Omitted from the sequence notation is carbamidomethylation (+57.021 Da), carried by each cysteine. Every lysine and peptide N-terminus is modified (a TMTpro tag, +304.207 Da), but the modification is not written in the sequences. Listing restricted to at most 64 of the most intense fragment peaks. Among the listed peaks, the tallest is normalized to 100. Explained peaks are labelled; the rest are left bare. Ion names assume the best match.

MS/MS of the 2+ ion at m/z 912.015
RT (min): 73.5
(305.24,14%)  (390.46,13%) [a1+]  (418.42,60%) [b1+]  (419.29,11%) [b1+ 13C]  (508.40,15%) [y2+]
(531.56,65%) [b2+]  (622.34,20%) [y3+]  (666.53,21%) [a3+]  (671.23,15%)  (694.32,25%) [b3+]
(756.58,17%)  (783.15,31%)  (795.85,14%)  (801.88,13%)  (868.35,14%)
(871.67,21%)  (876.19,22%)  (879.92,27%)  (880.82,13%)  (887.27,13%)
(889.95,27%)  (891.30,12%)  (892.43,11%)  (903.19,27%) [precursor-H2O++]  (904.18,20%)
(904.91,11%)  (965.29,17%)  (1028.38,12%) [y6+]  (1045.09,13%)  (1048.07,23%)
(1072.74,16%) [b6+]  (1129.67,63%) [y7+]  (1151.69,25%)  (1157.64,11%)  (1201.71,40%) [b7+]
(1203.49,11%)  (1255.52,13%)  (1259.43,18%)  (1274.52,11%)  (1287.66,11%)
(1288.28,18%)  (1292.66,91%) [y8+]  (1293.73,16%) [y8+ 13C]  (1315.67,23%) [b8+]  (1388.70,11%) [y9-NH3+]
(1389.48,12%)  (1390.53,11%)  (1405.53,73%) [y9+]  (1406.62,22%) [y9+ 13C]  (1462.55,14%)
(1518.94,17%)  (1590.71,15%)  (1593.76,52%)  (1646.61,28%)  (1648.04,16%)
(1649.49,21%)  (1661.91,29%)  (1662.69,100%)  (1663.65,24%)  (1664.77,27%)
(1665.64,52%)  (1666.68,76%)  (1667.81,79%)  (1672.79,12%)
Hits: {"LIYTNYENGK": 0.99}
Modified residues: only the fixed ones | Calculated mass: 1822.0122 Da | Backbone bonds with an ion: 7 of 9 | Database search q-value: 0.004 | Source protein: Glutathione S-transferase P 1 (Gstp1, P19157) | Termini: one end was not made by the enzyme

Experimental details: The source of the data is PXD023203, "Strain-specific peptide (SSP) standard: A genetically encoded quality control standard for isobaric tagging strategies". The sample is from Mus musculus. The sample: material: liver; mixed channels: liver from 8 mouse strains (129S1/SvImJ, A/J, C57BL/6J, CAST/EiJ, NOD/ShiLtJ, NZO/HlLtJ, PWK/PhJ, WSB/EiJ). Protein digestion was performed with trypsin. Instrument: Orbitrap Eclipse; fragmentation: CID. MS2 resolution: low (0.5 m/z tolerance).